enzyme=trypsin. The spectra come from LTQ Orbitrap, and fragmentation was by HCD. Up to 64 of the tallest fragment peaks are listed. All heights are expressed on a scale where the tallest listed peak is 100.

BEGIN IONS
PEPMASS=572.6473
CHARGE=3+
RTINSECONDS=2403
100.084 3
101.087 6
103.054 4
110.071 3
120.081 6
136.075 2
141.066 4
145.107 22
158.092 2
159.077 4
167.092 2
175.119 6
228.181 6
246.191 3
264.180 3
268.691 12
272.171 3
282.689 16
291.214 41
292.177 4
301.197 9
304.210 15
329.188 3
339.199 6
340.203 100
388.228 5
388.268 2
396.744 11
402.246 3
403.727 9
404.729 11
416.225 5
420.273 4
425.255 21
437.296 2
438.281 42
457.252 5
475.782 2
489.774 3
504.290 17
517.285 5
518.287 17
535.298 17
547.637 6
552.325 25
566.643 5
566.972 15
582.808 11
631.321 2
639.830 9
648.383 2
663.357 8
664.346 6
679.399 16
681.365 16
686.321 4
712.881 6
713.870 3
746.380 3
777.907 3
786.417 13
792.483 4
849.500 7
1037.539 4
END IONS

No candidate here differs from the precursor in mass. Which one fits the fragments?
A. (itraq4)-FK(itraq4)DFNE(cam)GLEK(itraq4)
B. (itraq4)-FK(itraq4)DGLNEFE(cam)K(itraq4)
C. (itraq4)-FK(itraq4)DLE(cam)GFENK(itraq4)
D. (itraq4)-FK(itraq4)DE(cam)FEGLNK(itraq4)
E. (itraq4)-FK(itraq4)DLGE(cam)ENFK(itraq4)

E: (itraq4)-FK(itraq4)DLGE(cam)ENFK(itraq4).

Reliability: probable, 90%
Labelled peaks:
imm(F): 120.081
cleaved tag: 145.107
a(1): 264.180
b(2)(2+): 282.689
y(1): 291.214
b(1): 292.177
b(3)(2+): 340.203
b(4)-17(2+): 388.228
b(4)(2+): 396.744
y(2)-18: 420.273
b(5)(2+): 425.255
y(2): 438.281
b(6)(2+): 518.287
y(3)-17: 535.298
y(3): 552.325
precursor-18(3+): 566.643
precursor-17(3+): 566.972
b(7)(2+): 582.808
b(8)-17(2+): 631.321
b(8)(2+): 639.830
y(4)-18: 663.357
y(4)-17: 664.346
b(3): 679.399
y(4): 681.365
y(9)(2+): 712.881
b(4): 792.483
b(5): 849.500
y(7): 1037.539